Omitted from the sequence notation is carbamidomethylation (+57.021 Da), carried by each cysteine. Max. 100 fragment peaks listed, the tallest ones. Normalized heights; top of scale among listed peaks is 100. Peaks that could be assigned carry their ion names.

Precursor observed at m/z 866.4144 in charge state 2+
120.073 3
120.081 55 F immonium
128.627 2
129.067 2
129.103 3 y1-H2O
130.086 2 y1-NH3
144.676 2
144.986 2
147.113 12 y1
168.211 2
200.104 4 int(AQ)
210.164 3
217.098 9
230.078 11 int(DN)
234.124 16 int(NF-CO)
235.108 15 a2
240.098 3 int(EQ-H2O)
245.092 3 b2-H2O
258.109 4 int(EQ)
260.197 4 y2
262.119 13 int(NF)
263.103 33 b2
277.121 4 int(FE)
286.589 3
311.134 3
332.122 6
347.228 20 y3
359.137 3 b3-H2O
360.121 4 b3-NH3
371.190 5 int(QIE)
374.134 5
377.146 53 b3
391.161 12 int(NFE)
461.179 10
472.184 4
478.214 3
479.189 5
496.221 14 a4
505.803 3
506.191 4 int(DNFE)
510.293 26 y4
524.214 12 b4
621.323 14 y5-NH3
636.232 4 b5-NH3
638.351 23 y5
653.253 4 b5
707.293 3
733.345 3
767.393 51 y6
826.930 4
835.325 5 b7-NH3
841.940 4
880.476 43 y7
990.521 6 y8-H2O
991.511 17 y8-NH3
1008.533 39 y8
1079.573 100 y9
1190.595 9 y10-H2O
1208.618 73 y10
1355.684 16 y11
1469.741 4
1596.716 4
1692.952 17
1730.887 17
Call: FDNFEAQIEQYSLK
Conf.: 0.99
PTMs: none; Calculated mass: 1730.8152 Da; Share of listed intensity explained: 86%; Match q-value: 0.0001; Residues the ladder does not order: F1-D2

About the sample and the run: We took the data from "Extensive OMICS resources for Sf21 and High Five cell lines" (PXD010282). Species in the dataset: Spodoptera frugiperda and Trichoplusia ni. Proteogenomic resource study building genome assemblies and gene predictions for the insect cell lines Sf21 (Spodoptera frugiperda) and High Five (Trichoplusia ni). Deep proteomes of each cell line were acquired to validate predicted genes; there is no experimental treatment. Conditions of this sample: strain: High Five; material: cells; extract: tryptic peptides, high pH reversed-phase prefractionated; method: MaxQuant Andromeda peak list, HCD FTMS. The proteins were cleaved with trypsin. Peaks come from MaxQuant's processed lists, in which most multiply charged fragments are given as 1+.